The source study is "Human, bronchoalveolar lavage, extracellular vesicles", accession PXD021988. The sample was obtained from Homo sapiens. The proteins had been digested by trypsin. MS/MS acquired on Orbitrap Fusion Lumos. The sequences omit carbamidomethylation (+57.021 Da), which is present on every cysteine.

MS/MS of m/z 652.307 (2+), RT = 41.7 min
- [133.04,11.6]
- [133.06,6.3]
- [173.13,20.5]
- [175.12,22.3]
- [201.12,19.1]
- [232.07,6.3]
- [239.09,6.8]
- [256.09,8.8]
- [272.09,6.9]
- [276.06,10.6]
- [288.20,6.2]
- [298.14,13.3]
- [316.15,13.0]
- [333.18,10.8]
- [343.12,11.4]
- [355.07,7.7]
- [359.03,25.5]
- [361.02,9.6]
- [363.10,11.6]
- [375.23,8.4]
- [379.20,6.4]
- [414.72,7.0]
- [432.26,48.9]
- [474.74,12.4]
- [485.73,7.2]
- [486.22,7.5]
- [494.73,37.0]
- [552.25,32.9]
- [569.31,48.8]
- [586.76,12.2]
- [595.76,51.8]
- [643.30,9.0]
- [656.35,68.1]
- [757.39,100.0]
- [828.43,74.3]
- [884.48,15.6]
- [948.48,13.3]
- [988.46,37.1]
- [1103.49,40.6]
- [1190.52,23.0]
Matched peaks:
y1+ +R: 175.12
y2+ +L: 288.20
y3+ +S: 375.23
y4+ +G: 432.26
y5+ +H: 569.31
y6+ +S: 656.35
y7+ +T: 757.39
y7++: 379.20
y8+ +A: 828.43
y8++: 414.72
y9+ +C: 988.46
y9++: 494.73
y10+ +D: 1103.49
y10++: 552.25
y11+ +S: 1190.52
y11++: 595.76
b2+ +LS: 201.12
b3+ +D: 316.15
y9-H2O++: 485.73
y9-NH3++: 486.22
y11-H2O++: 586.76
b3-H2O+: 298.14
a2+: 173.13
precursor-H2O++: 643.30
int CA: 232.07
int DC: 276.06
int SDC: 363.10
imm. C(cam): 133.04
Best candidate: LSDCATSHGSLR (prob. 99%)
PTMs: only the fixed ones | Monoisotopic mass: 1302.5986 Da | Cleavages seen: 11 of 11 | Taxon: Homo sapiens | Observed mass: 1302.599 Da | Stretches of unproven order: none